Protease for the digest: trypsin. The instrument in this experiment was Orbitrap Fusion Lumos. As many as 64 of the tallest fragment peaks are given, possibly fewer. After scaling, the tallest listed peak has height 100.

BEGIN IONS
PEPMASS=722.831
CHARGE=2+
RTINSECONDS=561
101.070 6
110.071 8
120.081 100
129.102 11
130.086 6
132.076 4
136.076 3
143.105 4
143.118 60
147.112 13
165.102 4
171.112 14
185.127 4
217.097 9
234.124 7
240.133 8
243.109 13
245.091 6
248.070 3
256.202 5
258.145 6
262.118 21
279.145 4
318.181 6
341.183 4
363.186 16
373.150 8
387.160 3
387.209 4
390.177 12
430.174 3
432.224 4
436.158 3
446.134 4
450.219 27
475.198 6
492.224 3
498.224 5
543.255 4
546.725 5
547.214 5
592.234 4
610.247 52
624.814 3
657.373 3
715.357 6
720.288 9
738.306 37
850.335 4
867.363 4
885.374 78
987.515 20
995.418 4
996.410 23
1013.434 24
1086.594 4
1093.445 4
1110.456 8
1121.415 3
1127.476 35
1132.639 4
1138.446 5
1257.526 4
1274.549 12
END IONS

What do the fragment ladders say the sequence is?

With m/z 722.831 and charge 2+, the precursor has a neutral mass of 1443.647 Da.

With water plus a proton (19.018) as the starting point, the y ladder from the C-terminus reads:
y1 147.112: +128.094 = K
y3 363.186: +216.074 = a gap (could be D + T, or E + S, in either order)
y4 450.219: +87.033 = S
y5 610.247: +160.028 = C(+57.02)
y6 738.306: +128.059 = Q
y7 885.374: +147.068 = F
y8 1013.434: +128.060 = Q
y9 1127.476: +114.042 = N
y10 1274.549: +147.073 = F
Step from the last y ion to MH+: 170.11 = a gap (could be A + V, or G + L/I, in either order)

Start at 1.007 (a proton) and follow the b series from the N-terminus:
b2 171.112: +170.105 = a gap (could be A + V, or G + L/I, in either order)
b3 318.181: +147.069 = F
b4 432.224: +114.043 = N

Reading, N- to C-terminus: [gap 170.105]FNQFQC(cam)S[gap 216.074]K (unresolved stretches are given as masses).

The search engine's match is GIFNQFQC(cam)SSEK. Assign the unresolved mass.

GI accounts for the 170.105 gap (calc. 170.106).
SE accounts for the 216.074 gap (calc. 216.075).
The whole peptide comes to 1443.645 Da, against 1443.647 measured.

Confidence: 99%
Assigned peaks: 101.070 immonium Q, 120.081 immonium F, 129.102 y1-18, 130.086 y1-17, 143.118 a2, 147.112 y1, 171.112 b2, 234.124 internal FN-28, 243.109 internal NQ, 248.070 internal C(cam)S, 258.145 y2-18, 262.118 internal FN, 318.181 b3, 363.186 y3, 390.177 internal FNQ, 432.224 b4, 450.219 y4, 543.255 b5-17, 592.234 y5-18, 610.247 y5, 738.306 y6, 867.363 y7-18, 885.374 y7, 995.418 y8-18, 996.410 y8-17, 1013.434 y8, 1110.456 y9-17, 1127.476 y9, 1257.526 y10-17, 1274.549 y10